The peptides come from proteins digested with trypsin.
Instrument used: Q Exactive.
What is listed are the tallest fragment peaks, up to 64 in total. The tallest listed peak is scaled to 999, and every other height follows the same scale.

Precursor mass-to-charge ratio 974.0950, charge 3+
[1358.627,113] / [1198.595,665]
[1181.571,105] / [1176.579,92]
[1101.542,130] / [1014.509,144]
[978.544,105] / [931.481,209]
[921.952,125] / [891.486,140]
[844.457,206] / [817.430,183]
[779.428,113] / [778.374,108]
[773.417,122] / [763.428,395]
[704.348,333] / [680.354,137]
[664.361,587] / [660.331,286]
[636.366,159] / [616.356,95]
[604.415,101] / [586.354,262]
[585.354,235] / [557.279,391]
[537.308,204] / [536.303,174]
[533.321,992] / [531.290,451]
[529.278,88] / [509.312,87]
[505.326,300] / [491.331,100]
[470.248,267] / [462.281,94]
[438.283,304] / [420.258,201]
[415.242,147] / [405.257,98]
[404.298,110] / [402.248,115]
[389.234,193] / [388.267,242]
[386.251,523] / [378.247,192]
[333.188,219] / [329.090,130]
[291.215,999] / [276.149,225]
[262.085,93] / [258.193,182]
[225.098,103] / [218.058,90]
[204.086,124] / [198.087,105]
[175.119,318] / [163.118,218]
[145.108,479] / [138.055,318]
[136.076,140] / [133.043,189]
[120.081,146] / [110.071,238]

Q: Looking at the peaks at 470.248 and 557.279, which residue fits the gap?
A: The distance between the peaks is 87.031, which fits the residue mass of serine (S), 87.032.

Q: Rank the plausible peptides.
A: (itraq4)-LQFMVQGC(cam)ENM(ox)C(cam)PSM(ox)NLFSHGTR
Conf.: near certain, 99%

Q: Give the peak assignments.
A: 110.071: imm(H), 120.081: imm(F), 133.043: imm(C(cam)), 145.108: tag ion, 175.119: y1, 258.193: b1, 333.188: y3, 386.251: b2, 470.248: y4, 505.326: a3, 533.321: b3, 557.279: y5, 636.366: a4, 664.361: b4, 704.348: y6, 763.428: b5, 817.430: y7, 891.486: b6, 931.481: y8, 1014.509: y9-CH4SO, 1101.542: y10-CH4SO, 1198.595: y11-CH4SO, 1358.627: y12-CH4SO

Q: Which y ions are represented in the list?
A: y1, y3, y4, y5, y6, y7 and y8.

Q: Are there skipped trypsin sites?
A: Zero.

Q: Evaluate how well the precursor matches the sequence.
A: The calculated m/z is 974.0978, so the error is -2.9 ppm.

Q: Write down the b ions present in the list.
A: b1, b2, b3, b4, b5 and b6.